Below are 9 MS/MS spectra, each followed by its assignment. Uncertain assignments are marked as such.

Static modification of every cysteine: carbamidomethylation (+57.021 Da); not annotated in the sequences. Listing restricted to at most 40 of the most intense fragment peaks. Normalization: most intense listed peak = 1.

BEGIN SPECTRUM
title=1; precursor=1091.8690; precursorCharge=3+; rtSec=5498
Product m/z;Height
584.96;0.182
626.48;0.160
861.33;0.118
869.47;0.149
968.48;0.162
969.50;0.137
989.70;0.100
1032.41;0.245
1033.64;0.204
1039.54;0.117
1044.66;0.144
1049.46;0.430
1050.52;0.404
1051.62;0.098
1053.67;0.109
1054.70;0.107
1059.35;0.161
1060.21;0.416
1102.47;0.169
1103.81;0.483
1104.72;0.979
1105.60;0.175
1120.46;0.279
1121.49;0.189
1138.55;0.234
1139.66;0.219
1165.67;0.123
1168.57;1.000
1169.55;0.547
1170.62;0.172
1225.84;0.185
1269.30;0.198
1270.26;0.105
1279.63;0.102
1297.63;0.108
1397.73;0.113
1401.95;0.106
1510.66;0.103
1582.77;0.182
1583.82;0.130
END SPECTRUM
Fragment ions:
- y5, 626.48
- y7 +QD, 869.47
- y10 +PSD, 1168.57
- y10++, 584.96
- y12 +TQ, 1397.73
- y14 +GQ, 1582.77
- y21++, 1103.81
- y24++ +GSV, 1225.84
- y25++ +S, 1269.30
- b10, 968.48
- b12 +VA, 1138.55
- b21++, 989.70
- b22++ +Q, 1053.67
- b23++ +P, 1102.47
- y11-NH3, 1279.63
- b11-H2O, 1049.46
- b12-H2O, 1120.46
- b22-H2O++, 1044.66
- a11, 1039.54
- y10 13C, 1169.55
- y14 13C, 1583.82
Candidate: ISNSATYSGSVAPANSALGQTQPSDQDTLVQR[Label:13C(6)15N(4)]
Match confidence: fairly confident, 90%
Other possibilities: none found
Calculated monoisotopic mass: 3272.5785 Da; Backbone bonds with an ion: 12 of 31; Species: Homo sapiens

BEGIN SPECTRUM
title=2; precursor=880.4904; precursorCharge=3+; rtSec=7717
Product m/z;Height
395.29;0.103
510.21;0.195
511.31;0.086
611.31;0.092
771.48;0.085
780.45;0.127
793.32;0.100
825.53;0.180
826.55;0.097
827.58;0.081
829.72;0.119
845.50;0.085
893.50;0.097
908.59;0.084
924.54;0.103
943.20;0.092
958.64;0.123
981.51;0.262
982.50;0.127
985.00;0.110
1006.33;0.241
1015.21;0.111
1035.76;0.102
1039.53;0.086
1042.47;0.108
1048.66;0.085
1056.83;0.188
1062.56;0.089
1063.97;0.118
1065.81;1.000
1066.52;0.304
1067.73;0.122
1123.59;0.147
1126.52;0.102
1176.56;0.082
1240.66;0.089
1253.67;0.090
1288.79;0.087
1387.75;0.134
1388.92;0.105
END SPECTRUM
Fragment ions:
- y3 +PFK[Label:2H(4)], 395.29
- y4 +D, 510.21
- y5 +T, 611.31
- y7 +TI, 825.53
- y8 +V, 924.54
- y9 +G, 981.51
- y23++, 1240.66
- b9, 1062.56
- b11 +IL, 1288.79
- b12 +V, 1387.75
- b18++, 958.64
- b19++ +I, 1015.21
- b20++ +T, 1065.81
- b21++ +D, 1123.59
- b14-H2O++, 771.48
- b14++ or y15-H2O++, 780.45
- y4 13C, 511.31
- y7 13C, 826.55
- y9 13C, 982.50
- b12 13C, 1388.92
Candidate: CIIVEEGK[Label:2H(4)]EILVGDVGVTITDPFK[Label:2H(4)]
Match confidence: confident, 99%
Other possibilities: none found
Calculated monoisotopic mass: 2638.4379 Da; Backbone bonds with an ion: 11 of 23; Species: Homo sapiens

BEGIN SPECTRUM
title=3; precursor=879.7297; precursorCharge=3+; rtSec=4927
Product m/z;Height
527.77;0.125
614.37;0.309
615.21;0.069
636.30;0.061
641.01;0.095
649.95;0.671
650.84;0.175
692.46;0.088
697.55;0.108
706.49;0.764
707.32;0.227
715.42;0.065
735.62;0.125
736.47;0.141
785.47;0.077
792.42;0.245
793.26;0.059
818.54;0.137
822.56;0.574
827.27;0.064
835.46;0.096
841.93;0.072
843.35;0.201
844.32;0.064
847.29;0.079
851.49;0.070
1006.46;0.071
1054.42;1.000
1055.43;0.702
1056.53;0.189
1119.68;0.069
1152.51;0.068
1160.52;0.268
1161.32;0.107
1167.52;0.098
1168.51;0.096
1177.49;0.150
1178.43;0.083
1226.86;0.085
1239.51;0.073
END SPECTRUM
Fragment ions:
- y6, 843.35
- y9 +GHD, 1152.51
- y18++, 1177.49
- y18+++, 785.47
- y19++ +V, 1226.86
- y19+++, 818.54
- b11++, 649.95
- b17++, 1054.42
- b19++ +PD, 1160.52
- a7, 736.47
- y6 13C, 844.32
Candidate: IAVDEVHCCSQWGHDFR[Label:13C(6)15N(4)]PDYK[Label:13C(6)15N(2)]
Match confidence: fairly confident, 90%
Other possibilities: none found
Calculated monoisotopic mass: 2636.1655 Da; Backbone bonds with an ion: 7 of 20; Species: Homo sapiens

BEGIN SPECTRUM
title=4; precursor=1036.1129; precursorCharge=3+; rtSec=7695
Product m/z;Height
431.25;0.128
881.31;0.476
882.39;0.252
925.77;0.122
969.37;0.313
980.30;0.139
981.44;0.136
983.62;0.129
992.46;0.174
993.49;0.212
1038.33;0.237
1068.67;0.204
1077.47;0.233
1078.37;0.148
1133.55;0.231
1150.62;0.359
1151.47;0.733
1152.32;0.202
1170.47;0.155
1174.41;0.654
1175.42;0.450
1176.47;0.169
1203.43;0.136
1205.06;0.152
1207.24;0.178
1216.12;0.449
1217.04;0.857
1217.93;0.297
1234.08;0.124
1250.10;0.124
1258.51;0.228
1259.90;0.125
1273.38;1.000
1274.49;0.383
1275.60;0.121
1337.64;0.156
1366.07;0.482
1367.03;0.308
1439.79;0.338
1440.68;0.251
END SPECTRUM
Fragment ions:
- y8, 881.31
- y9 +V, 980.30
- y11 +HG, 1174.41
- y12 +V, 1273.38
- y17++, 925.77
- y18++ +S, 969.37
- y20++ +ES, 1077.47
- y21++ +F, 1150.62
- y22++ +M, 1216.12
- y24++ +EL, 1337.64
- y25++ +G, 1366.07
- y26++ +F, 1439.79
- y27+++ +P, 992.46
- y11 13C, 1175.42
- y12 13C, 1274.49
Candidate: MPFGELMFESSSSCGWVHGVCFSASGSR[Label:13C(6)15N(4)]
Match confidence: fairly confident, 90%
Other possibilities: none found
Calculated monoisotopic mass: 3105.3117 Da; Backbone bonds with an ion: 13 of 27; Species: Homo sapiens

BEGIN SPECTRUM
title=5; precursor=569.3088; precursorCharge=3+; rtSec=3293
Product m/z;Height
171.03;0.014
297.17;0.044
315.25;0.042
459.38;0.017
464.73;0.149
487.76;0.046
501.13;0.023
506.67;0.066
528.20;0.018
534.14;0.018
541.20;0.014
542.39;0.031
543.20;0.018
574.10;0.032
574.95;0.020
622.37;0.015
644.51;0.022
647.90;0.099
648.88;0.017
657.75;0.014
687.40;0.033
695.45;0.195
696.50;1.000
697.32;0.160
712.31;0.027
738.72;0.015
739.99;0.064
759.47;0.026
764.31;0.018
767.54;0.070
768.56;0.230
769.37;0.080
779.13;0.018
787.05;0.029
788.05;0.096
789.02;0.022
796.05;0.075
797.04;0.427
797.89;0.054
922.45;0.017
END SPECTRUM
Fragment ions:
- y13++, 647.90
- y14++ +P, 696.50
- y14+++, 464.73
- y15++ +S, 739.99
- y16++ +G, 768.56
- y17++ +G, 797.04
- b4, 315.25
- y14-H2O++, 687.40
- y16-H2O++, 759.47
- y17-H2O++, 788.05
- b4-H2O, 297.17
- b8-H2O, 695.45
- b17-H2O++, 767.54
Candidate: LGGSPFGPAGTGK[Label:13C(6)15N(2)]TESVK[Label:13C(6)15N(2)]
Match confidence: fairly confident, 90%
Other possibilities: none found
Calculated monoisotopic mass: 1704.9017 Da; Backbone bonds with an ion: 5 of 17; Species: Homo sapiens

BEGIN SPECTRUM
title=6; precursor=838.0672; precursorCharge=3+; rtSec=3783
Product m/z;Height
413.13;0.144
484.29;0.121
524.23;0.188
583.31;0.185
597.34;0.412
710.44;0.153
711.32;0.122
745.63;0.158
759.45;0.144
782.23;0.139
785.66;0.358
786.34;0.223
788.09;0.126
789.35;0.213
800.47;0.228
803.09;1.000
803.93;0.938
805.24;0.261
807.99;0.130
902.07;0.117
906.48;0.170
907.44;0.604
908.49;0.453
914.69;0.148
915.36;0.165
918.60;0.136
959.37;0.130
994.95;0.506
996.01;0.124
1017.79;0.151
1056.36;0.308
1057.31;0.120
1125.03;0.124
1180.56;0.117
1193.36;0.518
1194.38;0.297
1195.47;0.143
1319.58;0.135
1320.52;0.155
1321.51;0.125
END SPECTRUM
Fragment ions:
- y4, 524.23
- y9, 907.44
- y13, 1319.58
- b4, 583.31
- b8, 1056.36
- b9 +H, 1193.36
- b9++, 597.34
- b11++ +PE, 710.44
- b12++ +A, 745.63
- b13++ +D, 803.09
- b17++, 959.37
- b18++ +A, 994.95
- b20++ +PY, 1125.03
- b21+++ +L, 788.09
- b6-NH3, 782.23
- b16-NH3++ or b16-H2O++, 915.36
- b8 13C, 1057.31
- b9 13C, 1194.38
Candidate: YCR[Label:13C(6)]PESQEHPEADPGSAAPYLK[Label:2H(4)]
Match confidence: fairly confident, 90%
Other possibilities: none found
Calculated monoisotopic mass: 2511.1734 Da; Backbone bonds with an ion: 10 of 21; Species: Homo sapiens

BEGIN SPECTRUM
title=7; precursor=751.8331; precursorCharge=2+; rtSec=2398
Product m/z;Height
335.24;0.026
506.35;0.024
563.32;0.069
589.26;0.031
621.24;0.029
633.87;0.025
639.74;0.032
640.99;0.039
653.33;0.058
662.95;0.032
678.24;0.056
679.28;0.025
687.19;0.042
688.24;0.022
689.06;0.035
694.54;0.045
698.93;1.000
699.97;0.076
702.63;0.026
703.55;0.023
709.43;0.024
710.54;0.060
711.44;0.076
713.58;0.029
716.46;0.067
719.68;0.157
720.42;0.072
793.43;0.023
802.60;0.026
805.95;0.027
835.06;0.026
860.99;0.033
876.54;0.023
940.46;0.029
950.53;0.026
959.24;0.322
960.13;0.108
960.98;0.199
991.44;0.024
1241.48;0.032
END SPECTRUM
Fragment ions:
- y5, 678.24
- y6 +D, 793.43
- y10, 1241.48
- y10++, 621.24
- y5 13C, 679.28
Candidate: NFGEDM[Oxidation]DDER[Label:13C(6)15N(4)]LK[Label:13C(6)15N(2)]
Match confidence: leaning, 80%
Other possibilities: none found

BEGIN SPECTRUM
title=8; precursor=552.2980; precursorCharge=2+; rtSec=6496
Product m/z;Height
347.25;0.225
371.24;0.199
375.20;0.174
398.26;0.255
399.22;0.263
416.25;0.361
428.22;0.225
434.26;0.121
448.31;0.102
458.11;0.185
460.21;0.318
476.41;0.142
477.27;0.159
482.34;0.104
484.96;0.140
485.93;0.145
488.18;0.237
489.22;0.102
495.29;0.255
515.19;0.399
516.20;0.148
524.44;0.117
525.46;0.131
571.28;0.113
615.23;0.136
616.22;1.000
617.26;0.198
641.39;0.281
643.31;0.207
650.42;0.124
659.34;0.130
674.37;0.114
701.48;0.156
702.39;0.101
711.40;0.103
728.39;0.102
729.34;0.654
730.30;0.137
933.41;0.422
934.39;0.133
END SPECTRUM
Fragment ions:
- y2 +WR[Label:13C(6)15N(4)], 371.24
- y3 +G, 428.22
- y4 +S, 515.19
- y5 +T, 616.22
- y6 +L, 729.34
- y8 +GF, 933.41
- b4, 375.20
- b5 +L, 488.18
- b6-H2O, 571.28
- a4, 347.25
- b5 13C, 489.22
- y4 13C, 516.20
- y5 13C, 617.26
- y6 13C, 730.30
- y8 13C, 934.39
Candidate: GIGFLTSGWR[Label:13C(6)15N(4)]
Match confidence: confident, 99%
Other possibilities: none found
Calculated monoisotopic mass: 1102.5799 Da; Backbone bonds with an ion: 6 of 9; Species: Homo sapiens

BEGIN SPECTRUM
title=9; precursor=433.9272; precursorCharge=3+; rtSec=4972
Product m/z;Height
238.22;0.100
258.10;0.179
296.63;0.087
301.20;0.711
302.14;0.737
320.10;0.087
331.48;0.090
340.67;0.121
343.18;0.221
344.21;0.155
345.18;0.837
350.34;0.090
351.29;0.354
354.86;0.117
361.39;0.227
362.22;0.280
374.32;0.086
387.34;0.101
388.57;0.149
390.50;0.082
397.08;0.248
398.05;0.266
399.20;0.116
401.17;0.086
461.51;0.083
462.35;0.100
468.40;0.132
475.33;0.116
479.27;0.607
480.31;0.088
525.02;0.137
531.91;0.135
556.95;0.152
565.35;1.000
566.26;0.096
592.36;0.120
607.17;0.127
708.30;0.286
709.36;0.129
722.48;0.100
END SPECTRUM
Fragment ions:
- y2 +GR[Label:13C(6)], 238.22
- y3 +L, 351.29
- y4 +Q, 479.27
- y5 +I, 592.36
- y8++ +PFV, 468.40
- y10++ +GH, 565.35
- b7, 708.30
- b7++, 354.86
- b9++ +IQ, 475.33
- b10++ +L, 531.91
- b5 or y4-NH3, 462.35
- y4 13C, 480.31
- b7 13C, 709.36
Candidate: AVGHPFVIQLGR[Label:13C(6)]
Match confidence: confident, 99%
Other possibilities: none found
Calculated monoisotopic mass: 1298.7555 Da; Backbone bonds with an ion: 6 of 11; Species: Homo sapiens

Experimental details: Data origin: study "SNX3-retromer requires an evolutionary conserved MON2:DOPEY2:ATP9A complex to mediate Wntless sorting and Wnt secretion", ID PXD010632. The sample originates from Homo sapiens. Experimental condition: strain: RPE-1; material: cell lysate; extract: GFP nanotrap immunoprecipitation; silac channels: GFP (light), GFP-SNX3 (medium), GFP-SNX12 (heavy). The proteins were cleaved with trypsin. Data were collected with CID fragmentation on LTQ Orbitrap Velos. Expect fragment mass errors of up to 0.5 m/z.